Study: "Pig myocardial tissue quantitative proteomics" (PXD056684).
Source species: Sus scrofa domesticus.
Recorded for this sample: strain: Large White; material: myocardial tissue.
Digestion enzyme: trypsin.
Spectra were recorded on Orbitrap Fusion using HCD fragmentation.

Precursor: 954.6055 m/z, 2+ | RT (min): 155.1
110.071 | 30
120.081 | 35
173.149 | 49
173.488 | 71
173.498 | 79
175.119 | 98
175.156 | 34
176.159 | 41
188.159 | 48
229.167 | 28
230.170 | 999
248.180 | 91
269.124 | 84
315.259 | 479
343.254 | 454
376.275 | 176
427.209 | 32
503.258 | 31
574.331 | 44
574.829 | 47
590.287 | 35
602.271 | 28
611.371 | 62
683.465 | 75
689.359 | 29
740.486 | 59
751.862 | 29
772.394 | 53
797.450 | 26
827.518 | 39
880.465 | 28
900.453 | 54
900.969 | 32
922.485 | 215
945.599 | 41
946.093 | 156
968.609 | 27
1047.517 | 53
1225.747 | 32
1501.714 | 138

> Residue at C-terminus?
Lysine, written K.

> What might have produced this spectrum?
(tmt)-LREILNISGPPLK(tmt)
Probability: 0.99

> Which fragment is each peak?
| m/z | ion |
|---|---|
| 230.170 | cleaved tag |
| 315.259 | a1 |
| 343.254 | b1 |
| 376.275 | y1 |
| 611.371 | b3-NH3 |
| 683.465 | y4 |
| 740.486 | y5 |
| 827.518 | y6 |
| 945.599 | parent-H2O^2 |
| 946.093 | parent-NH3^2 |
| 968.609 | b6 |
| 1225.747 | b9 |
Probably co-isolated: (tmt)-IPGNWFQM(ox)VSAQER (2+, m/z 954.48): y1 175.119, y4 503.258, y5 590.287, y6 689.359, b5 797.450